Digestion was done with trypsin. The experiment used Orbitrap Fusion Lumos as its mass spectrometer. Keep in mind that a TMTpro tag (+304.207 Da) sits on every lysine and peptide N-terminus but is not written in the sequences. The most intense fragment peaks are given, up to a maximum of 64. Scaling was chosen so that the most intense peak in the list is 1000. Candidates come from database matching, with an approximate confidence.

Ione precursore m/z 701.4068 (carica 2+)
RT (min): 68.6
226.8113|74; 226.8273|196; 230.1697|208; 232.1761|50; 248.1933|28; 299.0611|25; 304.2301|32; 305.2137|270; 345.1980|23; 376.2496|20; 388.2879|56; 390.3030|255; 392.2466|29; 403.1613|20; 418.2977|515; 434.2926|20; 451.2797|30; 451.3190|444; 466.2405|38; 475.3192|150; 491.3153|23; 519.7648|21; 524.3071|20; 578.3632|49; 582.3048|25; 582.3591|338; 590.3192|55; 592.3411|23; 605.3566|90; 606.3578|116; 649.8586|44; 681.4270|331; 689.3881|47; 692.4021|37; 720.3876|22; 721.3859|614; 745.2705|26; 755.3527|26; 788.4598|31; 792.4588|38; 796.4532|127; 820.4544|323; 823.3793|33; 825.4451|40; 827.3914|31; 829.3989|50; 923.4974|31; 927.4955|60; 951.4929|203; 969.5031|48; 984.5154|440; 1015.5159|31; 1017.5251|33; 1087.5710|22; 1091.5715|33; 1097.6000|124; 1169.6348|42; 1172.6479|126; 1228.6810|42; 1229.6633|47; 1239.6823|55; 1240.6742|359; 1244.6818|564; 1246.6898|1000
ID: IGMDVMK
Certainty: 0.50
Not ruled out: LGMDVMK (prob. 0.50)
I/L variants: identical fragment masses.
Observed mass: 1400.799 Da
Fragment annotation (first sequence): {"y1": 451.32, "y2": 582.36, "y3": 681.43, "y4": 796.45, "y5": 927.50, "y6": 984.52, "b1": 418.30, "b2": 475.32, "b3": 606.36, "b4": 721.39, "b5": 820.45, "b6": 951.49, "y1-NH3": 434.29, "a1": 390.30, "a3": 578.36, "a5": 792.46, "a6": 923.50, "p-H2O(2+)": 692.40, "int. GMDV": 403.16, "cleaved tag": 305.21}